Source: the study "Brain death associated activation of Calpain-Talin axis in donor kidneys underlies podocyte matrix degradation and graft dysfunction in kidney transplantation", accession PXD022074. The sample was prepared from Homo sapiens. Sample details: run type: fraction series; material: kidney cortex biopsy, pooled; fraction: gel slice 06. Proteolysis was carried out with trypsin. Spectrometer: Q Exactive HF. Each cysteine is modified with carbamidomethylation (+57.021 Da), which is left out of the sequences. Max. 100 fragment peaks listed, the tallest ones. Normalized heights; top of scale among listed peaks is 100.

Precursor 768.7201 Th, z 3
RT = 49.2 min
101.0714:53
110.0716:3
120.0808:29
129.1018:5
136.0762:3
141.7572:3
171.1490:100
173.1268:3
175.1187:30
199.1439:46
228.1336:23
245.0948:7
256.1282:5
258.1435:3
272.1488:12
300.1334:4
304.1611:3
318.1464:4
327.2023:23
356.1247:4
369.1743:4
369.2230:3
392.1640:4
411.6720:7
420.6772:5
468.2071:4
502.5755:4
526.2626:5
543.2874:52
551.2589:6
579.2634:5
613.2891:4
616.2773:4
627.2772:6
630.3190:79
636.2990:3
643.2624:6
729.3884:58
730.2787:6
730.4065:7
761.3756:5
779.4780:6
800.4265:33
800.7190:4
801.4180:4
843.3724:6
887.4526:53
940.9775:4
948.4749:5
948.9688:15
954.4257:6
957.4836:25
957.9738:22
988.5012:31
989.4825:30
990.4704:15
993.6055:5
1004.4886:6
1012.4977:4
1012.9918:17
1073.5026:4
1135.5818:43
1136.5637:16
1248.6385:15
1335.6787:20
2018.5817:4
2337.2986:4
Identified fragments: 101.07 (imm. Q), 110.07 (imm. H), 120.08 (imm. F), 171.15 (a2), 175.12 (y1), 199.14 (b2), 228.13 (internal VQ), 245.09 (internal PM[Oxidation]), 256.13 (internal SPA), 258.14 (internal SAV), 272.15 (y5++), 304.16 (y2), 327.20 (b3), 369.17 (internal PAAE), 392.16 (internal PM[Oxidation]F), 526.26 (y5-NH3), 543.29 (y5), 613.29 (y6-NH3), 630.32 (y6), 643.26 (internal PM[Oxidation]FNH), 729.39 (y7), 800.43 (y8), 887.45 (y9), 957.48 (y18-CH4SO++), 988.50 (y10), 989.48 (y18++), 1135.58 (y11), 1335.68 (y13)
Peptide: VVQPM[Oxidation]FNHSIFTSAVSPAAER [99%]
Mods: oxidation on M5; Molecular formula: C102H158N28O31S; Calculated monoisotopic mass: 2303.1369 Da; Intensity explained: 76%; Bonds covered: 12 of 20; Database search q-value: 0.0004; Neutral mass: 2303.138 Da; Residues whose order the peaks leave open: P4-H8, S9-I10, P17-A19